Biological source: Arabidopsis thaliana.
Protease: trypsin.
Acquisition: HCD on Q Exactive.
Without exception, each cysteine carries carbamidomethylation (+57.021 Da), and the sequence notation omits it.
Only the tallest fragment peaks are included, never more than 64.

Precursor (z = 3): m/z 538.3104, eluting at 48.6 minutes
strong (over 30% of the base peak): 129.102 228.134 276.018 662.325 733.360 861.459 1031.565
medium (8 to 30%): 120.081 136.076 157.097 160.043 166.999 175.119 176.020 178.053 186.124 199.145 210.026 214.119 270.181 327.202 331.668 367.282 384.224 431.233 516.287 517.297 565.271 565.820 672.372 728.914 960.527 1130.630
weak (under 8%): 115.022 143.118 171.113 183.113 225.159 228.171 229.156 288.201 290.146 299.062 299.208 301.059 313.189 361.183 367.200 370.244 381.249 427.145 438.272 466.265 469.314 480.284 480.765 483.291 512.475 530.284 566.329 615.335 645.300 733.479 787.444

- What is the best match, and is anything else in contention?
  * GVLNVVAVKAPGFGER (near certain)

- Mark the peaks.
  120.081: Imm-F
129.102: a2
143.118: int. VA-CO
157.097: b2
171.113: int. VA
175.119: y1
186.124: int. NV-CO
199.145: int. VV
214.119: int. NV
228.134: int. LN
228.171: int. VK
270.181: b3
299.208: int. AVK
313.189: int. NVV
327.202: int. VLN
331.668: y6^2
361.183: y3
367.200: b4-NH3
370.244: int. AVKA
384.224: b4
431.233: y8^2
466.265: b5-NH3
480.765: y9^2
483.291: b5
516.287: y10^2
565.271: y5
565.820: y11^2
645.300: y6-NH3
662.325: y6
672.372: y13^2
728.914: y14^2
733.360: y7
861.459: y8
960.527: y9
1031.565: y10
1130.630: y11